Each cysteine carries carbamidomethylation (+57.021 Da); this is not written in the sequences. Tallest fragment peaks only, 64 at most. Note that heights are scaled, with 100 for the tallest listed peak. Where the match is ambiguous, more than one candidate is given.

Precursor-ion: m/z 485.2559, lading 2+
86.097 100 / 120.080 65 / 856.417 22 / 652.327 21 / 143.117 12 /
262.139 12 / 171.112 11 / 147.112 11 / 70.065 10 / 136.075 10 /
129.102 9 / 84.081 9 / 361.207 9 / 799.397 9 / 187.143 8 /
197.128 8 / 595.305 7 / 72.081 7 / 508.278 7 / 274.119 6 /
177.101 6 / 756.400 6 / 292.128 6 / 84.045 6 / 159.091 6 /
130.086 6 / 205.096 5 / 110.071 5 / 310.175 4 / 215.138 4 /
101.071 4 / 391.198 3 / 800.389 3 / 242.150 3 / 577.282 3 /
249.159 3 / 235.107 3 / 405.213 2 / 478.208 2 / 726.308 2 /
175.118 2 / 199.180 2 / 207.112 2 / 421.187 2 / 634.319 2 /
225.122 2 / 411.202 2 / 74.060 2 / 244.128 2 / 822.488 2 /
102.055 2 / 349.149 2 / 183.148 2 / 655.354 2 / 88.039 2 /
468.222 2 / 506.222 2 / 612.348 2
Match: LGFGSFVDK
How sure: 0.99
Monoisotopic mass: 968.4967 Da | Precursor error: +0.5 ppm | Explained intensity: 76% | Source protein: Integrin beta (MEDL_31186, A0A8S3SKP9) | Observed mass: 968.497 Da | Residues the ladder does not order: none
Identified fragments: y1 at 147.112, y2 at 262.139, y3 at 361.207, y4 at 508.278, y5 at 595.305, y6 at 652.327, y7 at 799.397, y8 at 856.417, b2 at 171.112, y1-H2O at 129.102, y1-NH3 at 130.086, y2-H2O at 244.128, y6-H2O at 634.319, y7-H2O^2+ at 391.198, a2 at 143.117, internal GF-CO at 177.101, internal GF at 205.096, internal SF-CO at 207.112, internal SF at 235.107, internal FGS-H2O at 274.119, internal FGS at 292.128, internal GFGS at 349.149, V immonium at 72.081, K-NH3 immonium at 84.081, L/I immonium at 86.097, D immonium at 88.039, F immonium at 120.080

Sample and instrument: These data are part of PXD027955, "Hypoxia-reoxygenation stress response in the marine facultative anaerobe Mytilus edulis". Taxon: Mytilus edulis. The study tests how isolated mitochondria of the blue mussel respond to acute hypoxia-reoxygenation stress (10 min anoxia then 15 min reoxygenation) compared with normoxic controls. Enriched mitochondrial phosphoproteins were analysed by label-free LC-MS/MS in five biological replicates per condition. Experimental condition: material: digestive gland mitochondria; extract: phosphoprotein enrichment; treatment: normoxic control. Digestion of the proteins employed trypsin. Acquisition was done on Q Exactive.